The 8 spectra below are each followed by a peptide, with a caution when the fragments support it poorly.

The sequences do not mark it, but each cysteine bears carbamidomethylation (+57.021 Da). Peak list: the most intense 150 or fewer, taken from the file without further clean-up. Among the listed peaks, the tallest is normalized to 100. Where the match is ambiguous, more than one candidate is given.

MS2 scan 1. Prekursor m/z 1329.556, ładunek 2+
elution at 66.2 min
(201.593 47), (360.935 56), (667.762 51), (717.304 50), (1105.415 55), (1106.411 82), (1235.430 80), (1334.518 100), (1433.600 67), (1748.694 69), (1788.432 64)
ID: HFDEEEDGFEVVEDAIDTMTCVA (0.60)
Ion assignments: 1334.518 b11, 1106.411 b9, 1235.430 b10, 1748.694 b15, 1433.600 b12, 667.762 b11²⁺, 717.304 b12²⁺

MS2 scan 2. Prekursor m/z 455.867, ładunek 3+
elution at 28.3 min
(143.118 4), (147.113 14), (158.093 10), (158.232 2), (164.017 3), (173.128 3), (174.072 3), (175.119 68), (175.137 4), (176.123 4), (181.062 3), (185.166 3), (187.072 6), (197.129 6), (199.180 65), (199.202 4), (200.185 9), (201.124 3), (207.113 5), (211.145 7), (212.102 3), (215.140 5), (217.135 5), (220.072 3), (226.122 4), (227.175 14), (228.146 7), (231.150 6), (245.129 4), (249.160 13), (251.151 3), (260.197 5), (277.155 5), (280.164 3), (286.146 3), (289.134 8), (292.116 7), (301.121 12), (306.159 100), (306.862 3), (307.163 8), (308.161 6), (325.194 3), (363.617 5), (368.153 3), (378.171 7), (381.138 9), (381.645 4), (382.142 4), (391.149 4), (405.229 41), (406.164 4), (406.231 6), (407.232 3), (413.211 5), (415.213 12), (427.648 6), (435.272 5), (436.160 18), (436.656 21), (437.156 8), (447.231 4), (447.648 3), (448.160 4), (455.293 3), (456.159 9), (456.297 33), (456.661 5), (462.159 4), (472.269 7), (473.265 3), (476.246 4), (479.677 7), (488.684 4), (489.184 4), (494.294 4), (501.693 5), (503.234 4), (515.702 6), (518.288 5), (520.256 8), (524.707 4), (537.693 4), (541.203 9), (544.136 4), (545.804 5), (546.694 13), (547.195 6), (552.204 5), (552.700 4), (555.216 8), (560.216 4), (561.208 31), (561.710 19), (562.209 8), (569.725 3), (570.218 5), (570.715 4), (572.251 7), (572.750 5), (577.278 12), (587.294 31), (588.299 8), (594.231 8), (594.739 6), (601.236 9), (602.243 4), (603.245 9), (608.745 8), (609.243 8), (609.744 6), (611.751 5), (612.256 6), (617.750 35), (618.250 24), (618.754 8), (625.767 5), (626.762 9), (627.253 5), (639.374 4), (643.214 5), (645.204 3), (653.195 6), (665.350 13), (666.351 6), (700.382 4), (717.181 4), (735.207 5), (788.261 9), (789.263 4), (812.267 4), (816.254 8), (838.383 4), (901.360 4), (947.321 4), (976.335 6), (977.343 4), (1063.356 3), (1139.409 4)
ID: ILYSQCGDVMR and an aluminium ion in place of three protons (+23.958 Da), position not fixed by the fragments (0.90)
Ion assignments: 306.159 y2, 175.119 y1, 199.180 a2, 405.229 y3, 617.750 y10-H2O²⁺, 561.208 y9-H2O²⁺, 618.250 y10-H2O²⁺ isotope, 436.656 y7-NH3²⁺, 561.710 y9-H2O²⁺ isotope, 436.160 y7-H2O²⁺, 227.175 b2, 249.160 LY-CO internal, 301.121 y5²⁺, 158.093 y1-NH3, 381.138 y6²⁺, 601.236 y5, 200.185 a2 isotope, 626.762 y10²⁺, 289.134 y2-NH3, 562.209 y9-H2O²⁺ 2nd isotope, 307.163 y2 isotope, 618.754 y10-H2O²⁺ 2nd isotope, 437.156 y7-NH3²⁺ isotope, 479.677 y8-H2O²⁺, 292.116 y5-H2O²⁺, 406.231 y3 isotope, 277.155 LY internal, 570.218 y9²⁺, 176.123 y1 isotope, 602.243 y5 isotope, 489.184 y8²⁺ isotope, 1139.409 y9, 488.684 y8²⁺, 570.715 y9²⁺ isotope, 407.232 y3 2nd isotope

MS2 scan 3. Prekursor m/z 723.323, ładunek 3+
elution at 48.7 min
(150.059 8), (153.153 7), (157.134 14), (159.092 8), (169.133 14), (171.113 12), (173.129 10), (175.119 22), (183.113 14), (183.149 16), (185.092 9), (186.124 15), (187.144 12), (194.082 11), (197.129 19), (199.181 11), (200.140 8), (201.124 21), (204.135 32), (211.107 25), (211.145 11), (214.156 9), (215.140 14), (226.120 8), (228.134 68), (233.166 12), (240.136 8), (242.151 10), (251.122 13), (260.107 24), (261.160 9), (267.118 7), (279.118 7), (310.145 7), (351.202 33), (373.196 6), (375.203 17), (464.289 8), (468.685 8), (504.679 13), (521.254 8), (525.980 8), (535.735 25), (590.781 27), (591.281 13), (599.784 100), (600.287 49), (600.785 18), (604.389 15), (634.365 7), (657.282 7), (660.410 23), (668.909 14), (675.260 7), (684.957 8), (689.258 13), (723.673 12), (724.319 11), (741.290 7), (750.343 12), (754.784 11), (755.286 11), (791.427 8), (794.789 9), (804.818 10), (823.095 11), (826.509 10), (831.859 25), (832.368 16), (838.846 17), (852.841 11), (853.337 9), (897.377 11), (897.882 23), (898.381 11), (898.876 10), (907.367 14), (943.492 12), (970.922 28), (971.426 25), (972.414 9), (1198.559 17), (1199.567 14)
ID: none found

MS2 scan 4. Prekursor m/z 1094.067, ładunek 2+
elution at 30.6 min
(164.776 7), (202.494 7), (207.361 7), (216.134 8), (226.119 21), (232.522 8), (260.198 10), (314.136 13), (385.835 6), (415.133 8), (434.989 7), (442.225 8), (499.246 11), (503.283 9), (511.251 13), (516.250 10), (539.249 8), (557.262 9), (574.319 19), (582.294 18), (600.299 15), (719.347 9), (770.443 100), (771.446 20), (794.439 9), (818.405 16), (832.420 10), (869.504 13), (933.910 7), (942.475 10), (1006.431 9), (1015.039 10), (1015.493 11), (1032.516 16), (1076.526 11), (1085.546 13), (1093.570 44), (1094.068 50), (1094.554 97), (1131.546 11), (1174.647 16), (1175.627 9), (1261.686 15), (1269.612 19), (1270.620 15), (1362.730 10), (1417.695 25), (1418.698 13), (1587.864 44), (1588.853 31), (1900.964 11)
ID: ASKPDTPQTSGTFVPVANELK (0.99)
Monoisotopic mass: 2186.1219 Da; Explained intensity: 50%; Organism: Homo sapiens; Specificity: one end was not made by the enzyme
Ion assignments: 770.443 y7, 1094.068 p²⁺, 1417.695 b14, 226.119 PQ internal, 771.446 y7 isotope, 574.319 y5, 582.294 b6-H2O, 1174.647 y11, 1261.686 y12, 600.299 b6, 511.251 PVANE internal, 869.504 y8, 1085.546 p-NH3²⁺, 1418.698 b14 isotope, 314.136 PDT internal, 499.246 b5, 1900.964 y18, 1015.039 y19²⁺, 1362.730 y13, 260.198 y2, 942.475 y18-NH3²⁺, 503.283 y4, 216.134 SK internal, 539.249 PDTPQ internal

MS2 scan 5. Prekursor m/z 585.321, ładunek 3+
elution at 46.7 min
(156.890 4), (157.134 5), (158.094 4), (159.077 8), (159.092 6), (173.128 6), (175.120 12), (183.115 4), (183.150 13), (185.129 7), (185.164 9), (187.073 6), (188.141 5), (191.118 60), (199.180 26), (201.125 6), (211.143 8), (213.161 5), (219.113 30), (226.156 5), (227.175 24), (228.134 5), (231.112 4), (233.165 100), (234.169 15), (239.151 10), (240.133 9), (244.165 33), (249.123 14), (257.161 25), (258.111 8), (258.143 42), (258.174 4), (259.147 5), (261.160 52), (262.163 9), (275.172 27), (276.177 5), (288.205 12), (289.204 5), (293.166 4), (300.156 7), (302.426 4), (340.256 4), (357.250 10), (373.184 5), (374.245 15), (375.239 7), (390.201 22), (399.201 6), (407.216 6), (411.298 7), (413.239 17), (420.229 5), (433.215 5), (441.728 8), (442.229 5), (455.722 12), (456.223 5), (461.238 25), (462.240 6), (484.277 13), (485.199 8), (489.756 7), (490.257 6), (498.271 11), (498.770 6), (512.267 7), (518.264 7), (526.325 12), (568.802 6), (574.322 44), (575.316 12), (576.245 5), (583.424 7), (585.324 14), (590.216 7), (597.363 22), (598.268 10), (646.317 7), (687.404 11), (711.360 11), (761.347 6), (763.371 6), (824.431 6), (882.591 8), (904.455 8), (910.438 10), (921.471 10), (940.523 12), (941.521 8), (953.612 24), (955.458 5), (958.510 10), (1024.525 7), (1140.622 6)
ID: IFLLTNNNLLLADQK and an aluminium ion in place of three protons (+23.958 Da), position not fixed by the fragments (0.90)
Organism: Homo sapiens
Ion assignments: 233.165 a2, 261.160 b2, 258.143 y2-NH3, 275.172 y2, 461.238 y8-NH3²⁺, 257.161 y2-H2O, 374.245 b3, 234.169 a2 isotope, 585.324 p³⁺, 711.360 y6, 921.471 y8-NH3, 598.268 y5, 262.163 b2 isotope, 485.199 y4, 411.298 LLLA internal, 518.264 y9-NH3²⁺, 824.431 y7, 456.223 NNNL internal, 276.177 y2 isotope, 259.147 y2-NH3 isotope

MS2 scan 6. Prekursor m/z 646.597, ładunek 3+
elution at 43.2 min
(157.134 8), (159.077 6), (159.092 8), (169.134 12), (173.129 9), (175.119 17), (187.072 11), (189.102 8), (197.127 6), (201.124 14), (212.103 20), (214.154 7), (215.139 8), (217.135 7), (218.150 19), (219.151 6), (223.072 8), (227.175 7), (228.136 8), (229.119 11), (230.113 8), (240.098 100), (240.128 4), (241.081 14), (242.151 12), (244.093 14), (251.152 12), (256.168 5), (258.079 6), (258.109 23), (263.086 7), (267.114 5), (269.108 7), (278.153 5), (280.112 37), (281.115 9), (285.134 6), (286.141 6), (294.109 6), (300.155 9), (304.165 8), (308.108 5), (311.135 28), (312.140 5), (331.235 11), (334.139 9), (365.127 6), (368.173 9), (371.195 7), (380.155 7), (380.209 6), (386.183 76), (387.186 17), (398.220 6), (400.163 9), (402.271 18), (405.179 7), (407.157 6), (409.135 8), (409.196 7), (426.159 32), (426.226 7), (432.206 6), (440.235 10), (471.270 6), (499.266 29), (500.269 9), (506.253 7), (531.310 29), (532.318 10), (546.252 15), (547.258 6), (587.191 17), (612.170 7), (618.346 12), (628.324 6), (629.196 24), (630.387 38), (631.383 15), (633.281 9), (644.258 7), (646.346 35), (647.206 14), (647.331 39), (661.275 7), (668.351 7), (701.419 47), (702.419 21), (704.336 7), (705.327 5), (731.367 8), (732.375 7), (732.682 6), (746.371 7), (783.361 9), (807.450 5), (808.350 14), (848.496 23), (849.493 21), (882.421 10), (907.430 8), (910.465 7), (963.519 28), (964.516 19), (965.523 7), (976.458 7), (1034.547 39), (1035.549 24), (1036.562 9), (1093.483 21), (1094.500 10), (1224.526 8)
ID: CFGGEYMGEVFDHMMK (0.90)
Monoisotopic mass: 1936.7616 Da; Explained intensity: 10%; Specificity: one end was not made by the enzyme
Ion assignments: 280.112 a2, 1093.483 y9, 546.252 y4, 808.350 y6, 281.115 a2 isotope, 1224.526 y10, 907.430 y7, 661.275 y5, 409.196 y3, 644.258 y5-NH3, 547.258 y4 isotope, 365.127 b3, 308.108 b2, 278.153 y2

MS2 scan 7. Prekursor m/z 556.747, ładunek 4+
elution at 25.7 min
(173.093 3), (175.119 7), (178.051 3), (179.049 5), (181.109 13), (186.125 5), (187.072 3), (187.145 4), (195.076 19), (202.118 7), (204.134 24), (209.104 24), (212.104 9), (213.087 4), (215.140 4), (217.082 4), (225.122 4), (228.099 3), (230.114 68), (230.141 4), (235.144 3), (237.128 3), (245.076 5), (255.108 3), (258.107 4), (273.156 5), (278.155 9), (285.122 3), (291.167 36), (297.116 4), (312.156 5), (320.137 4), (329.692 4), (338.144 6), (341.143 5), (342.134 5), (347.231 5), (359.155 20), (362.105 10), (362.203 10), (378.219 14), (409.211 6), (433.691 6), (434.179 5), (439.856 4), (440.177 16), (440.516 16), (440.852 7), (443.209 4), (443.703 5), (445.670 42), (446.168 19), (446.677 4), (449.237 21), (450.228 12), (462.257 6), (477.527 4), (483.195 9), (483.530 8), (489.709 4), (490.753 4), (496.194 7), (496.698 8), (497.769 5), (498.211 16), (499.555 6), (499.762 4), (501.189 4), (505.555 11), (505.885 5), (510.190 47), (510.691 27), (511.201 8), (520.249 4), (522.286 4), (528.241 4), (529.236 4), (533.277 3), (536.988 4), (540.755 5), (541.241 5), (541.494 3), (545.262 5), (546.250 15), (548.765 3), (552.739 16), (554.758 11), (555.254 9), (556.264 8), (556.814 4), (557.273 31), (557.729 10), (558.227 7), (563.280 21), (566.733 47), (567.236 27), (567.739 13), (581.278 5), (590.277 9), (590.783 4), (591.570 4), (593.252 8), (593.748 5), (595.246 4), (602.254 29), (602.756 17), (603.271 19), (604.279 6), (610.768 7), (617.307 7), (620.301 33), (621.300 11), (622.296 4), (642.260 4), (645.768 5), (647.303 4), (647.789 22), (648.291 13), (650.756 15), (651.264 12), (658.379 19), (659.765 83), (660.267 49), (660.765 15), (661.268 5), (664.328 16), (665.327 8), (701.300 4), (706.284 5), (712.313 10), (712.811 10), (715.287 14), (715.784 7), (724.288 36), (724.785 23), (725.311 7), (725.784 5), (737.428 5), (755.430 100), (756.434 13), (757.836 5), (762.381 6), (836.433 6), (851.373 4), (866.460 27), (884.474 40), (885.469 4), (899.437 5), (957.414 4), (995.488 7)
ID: HAEQERDELADEITNSASGK and an aluminium ion in place of three protons (+23.958 Da), position not fixed by the fragments (0.90)
Organism: Homo sapiens
Ion assignments: 659.765 b11²⁺, 230.114 EQ-CO internal, 660.267 b11²⁺ isotope, 510.190 b8²⁺, 566.733 b9²⁺, 445.670 b7²⁺, 724.288 b12²⁺, 291.167 y3, 602.254 b10²⁺, 567.236 b9²⁺ isotope, 510.691 b8²⁺ isotope, 204.134 y2, 209.104 b2, 724.785 b12²⁺ isotope, 563.280 y6, 449.237 y5, 446.168 b7²⁺ isotope, 602.756 b10²⁺ isotope, 664.328 y7, 440.177 b11³⁺, 440.516 b11³⁺ isotope, 660.765 b11²⁺ 2nd isotope, 650.756 b11-H2O²⁺, 546.250 y6-NH3, 715.287 b12-H2O²⁺, 567.739 b9²⁺ 2nd isotope, 181.109 a2, 362.203 y4, 483.195 b12³⁺, 665.327 y7 isotope, 483.530 b12³⁺ isotope, 593.252 b10-H2O²⁺, 440.852 b11³⁺ 2nd isotope, 715.784 b12-H2O²⁺ isotope, 338.144 b3, 186.125 y2-H2O, 245.076 DE internal, 273.156 y3-H2O, 545.262 y6-H2O, 593.748 b10-H2O²⁺ isotope, 661.268 b11²⁺ 3rd isotope, 501.189 b8-H2O²⁺, 595.246 b5, 258.107 EQ internal, 187.145 IT-CO internal, 647.303 y7-NH3, 217.082 DE-CO internal, 225.122 y5²⁺, 320.137 b3-H2O, 215.140 IT internal, 187.072 AD internal, 173.093 y4-NH3²⁺

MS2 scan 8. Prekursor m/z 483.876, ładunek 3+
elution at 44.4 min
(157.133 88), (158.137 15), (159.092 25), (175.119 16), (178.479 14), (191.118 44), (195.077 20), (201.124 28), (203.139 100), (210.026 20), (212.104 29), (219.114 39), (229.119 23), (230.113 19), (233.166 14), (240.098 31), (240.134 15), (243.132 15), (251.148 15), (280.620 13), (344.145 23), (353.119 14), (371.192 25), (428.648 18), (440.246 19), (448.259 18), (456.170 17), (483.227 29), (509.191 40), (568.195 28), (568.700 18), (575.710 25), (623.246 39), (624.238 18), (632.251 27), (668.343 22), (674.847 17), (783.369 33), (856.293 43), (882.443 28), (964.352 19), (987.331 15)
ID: TQEKDDDMLFAL + an aluminium ion in place of three protons (+23.958 Da) (site open) (0.40)
Ion assignments: 203.139 y2, 856.293 b7, 212.104 b2-H2O, 230.113 b2, 428.648 b7²⁺, 624.238 b10²⁺, 987.331 b8

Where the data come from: organism=Homo sapiens. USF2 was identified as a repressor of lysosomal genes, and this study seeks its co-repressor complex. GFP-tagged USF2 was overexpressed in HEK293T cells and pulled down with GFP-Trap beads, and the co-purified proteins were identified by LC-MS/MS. Experimental condition: strain: HEK293T; material: cells; genotype: overexpression of GFP-USF2; treatment: GFP-Trap pull-down (bait GFP-USF2); extract: GFP-Trap eluate. Proteolytic enzyme: trypsin. The measurements used Orbitrap Exploris 240 as the mass spectrometer and HCD for fragmentation.